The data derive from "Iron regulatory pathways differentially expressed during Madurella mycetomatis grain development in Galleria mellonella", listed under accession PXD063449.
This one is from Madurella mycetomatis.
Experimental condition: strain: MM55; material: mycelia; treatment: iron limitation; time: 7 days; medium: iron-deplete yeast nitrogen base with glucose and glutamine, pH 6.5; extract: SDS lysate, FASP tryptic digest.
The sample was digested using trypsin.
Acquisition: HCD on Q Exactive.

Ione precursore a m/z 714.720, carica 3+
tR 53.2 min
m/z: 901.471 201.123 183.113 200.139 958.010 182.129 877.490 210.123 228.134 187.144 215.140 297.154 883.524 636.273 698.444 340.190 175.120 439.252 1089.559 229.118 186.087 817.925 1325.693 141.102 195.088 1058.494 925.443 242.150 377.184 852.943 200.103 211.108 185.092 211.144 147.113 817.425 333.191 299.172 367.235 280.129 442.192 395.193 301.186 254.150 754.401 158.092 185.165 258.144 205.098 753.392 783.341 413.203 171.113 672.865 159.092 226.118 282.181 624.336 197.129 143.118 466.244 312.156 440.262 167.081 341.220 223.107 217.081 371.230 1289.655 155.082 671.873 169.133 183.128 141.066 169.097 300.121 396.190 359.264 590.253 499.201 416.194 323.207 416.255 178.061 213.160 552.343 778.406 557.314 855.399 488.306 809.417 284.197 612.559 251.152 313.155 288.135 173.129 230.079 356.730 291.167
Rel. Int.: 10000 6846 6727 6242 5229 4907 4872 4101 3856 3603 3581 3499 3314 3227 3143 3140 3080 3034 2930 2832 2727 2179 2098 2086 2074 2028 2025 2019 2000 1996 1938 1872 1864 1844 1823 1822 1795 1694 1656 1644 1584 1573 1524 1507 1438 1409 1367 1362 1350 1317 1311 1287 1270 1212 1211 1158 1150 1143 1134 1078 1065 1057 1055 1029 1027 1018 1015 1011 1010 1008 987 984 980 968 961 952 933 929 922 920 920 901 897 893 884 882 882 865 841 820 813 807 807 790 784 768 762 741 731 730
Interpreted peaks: 175.120 (y1 +R); 416.255 (y3 +LQ); 778.406 (y6 +TFN); 877.490 (y7 +V); 439.252 (y7^2); 1089.559 (y9 +PD); 671.873 (y11^2 +PR); 753.392 (y12^2 +Y); 817.425 (y13^2 +Q); 852.943 (y14^2 +A); 901.471 (y15^2 +P); 958.010 (y16^2 +L); 228.134 (b2 +QV); 341.220 (b3 +L); 158.092 (y1-NH3); 1325.693 (y11-NH3); 210.123 (b2-H2O); 211.108 (b2-NH3); 323.207 (b3-H2O); 624.336 (b11-H2O^2); 200.139 (a2); 282.181 (internal LPA); 297.154 (internal PAQ); 312.156 (internal PDV); 413.203 (internal PDVT); 466.244 (internal PRPD); 817.925 (y13^2 M+1)
Candidate: QVLPAQYPRPDVTFNLQR, 99%
Formula: C97H152N28O27
Monoisotopic mass: 2141.1382 Da
Bonds covered: 11 of 17
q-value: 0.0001
Protein: Homoserine kinase (MMYC01_202245, A0A175WAF1)
Residues: 246-263
Measured neutral mass: 2141.138 Da